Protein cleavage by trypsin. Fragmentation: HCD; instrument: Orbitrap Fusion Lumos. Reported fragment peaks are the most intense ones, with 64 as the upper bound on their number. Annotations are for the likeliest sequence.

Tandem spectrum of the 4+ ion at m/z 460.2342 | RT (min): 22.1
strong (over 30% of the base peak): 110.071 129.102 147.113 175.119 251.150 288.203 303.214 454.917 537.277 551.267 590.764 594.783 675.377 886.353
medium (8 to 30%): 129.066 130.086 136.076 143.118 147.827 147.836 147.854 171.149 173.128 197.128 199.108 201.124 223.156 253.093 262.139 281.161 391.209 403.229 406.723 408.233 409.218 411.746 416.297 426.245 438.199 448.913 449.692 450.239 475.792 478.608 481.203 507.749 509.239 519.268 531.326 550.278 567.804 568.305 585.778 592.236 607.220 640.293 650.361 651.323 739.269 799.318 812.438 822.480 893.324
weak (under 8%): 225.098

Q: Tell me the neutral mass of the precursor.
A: The m/z less the proton mass (1.00728), all multiplied by 4, is 1836.908 Da.

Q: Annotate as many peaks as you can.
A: 110.071 Imm-H | 173.128 int IS-CO | 175.119 y1 | 201.124 int IS | 223.156 a2 | 225.098 int SH | 251.150 b2 | 303.214 y2 | 391.209 b4-H2O | 406.723 y7 2+ | 409.218 b4 | 450.239 y8 2+ | 507.749 y9 2+ | 519.268 b5-H2O | 531.326 y4 | 537.277 b5 | 551.267 y10 2+ | 585.778 y11-H2O 2+ | 594.783 y11 2+ | 650.361 b6 | 651.323 y12 2+ | 675.377 y6 | 812.438 y7

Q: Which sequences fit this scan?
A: HIGTQISSDSHGSIDKR
Conf.: 99%
Competing matches: none

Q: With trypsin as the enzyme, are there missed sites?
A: 1 missed: after K16.

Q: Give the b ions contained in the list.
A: b2, b4, b5 and b6.

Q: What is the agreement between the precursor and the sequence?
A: The computed m/z is 460.2342; the error is therefore -0.1 ppm.

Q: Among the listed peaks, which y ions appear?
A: y1, y2, y4, y6, y7, y8, y9, y10, y11 and y12.